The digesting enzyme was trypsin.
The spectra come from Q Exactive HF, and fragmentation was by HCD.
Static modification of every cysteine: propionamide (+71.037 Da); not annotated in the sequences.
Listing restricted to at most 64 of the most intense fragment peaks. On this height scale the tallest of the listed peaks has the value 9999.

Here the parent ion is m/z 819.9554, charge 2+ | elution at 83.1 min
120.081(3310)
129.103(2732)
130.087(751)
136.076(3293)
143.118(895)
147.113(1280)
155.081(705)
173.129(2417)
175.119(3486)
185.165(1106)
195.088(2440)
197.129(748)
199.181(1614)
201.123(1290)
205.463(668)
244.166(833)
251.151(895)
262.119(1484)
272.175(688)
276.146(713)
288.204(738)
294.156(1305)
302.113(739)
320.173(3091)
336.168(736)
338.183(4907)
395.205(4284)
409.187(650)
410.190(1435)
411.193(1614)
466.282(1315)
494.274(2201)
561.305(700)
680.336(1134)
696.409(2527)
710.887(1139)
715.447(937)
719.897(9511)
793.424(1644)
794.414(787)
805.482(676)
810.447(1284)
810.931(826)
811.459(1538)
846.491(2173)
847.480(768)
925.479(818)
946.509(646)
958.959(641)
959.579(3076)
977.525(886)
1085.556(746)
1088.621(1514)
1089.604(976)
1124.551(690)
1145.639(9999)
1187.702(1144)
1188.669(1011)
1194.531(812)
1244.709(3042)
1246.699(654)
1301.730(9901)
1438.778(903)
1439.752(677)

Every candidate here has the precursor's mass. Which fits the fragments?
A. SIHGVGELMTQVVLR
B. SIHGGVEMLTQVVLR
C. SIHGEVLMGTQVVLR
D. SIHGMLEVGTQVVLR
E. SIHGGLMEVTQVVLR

The answer is A. b and y ions with a match: 17 for A, 14 for B, 10 for C, 10 for D and 11 for E.

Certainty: 99%
Ion assignments:
m/z 173.13: a2+
m/z 175.12: y1+
m/z 195.09: internal HG
m/z 201.12: b2+
m/z 251.15: internal IH
m/z 288.20: y2+
m/z 294.16: internal HGV
m/z 320.17: b3-H2O+
m/z 338.18: b3+
m/z 395.21: b4+
m/z 466.28: a5+
m/z 494.27: b5+
m/z 680.34: b7+
m/z 710.89: y13-H2O++
m/z 715.45: y6+
m/z 719.90: y13++
m/z 793.42: b8+
m/z 846.49: y7+
m/z 959.58: y8+
m/z 1088.62: y9+
m/z 1145.64: y10+
m/z 1244.71: y11+
m/z 1301.73: y12+
m/z 1438.78: y13+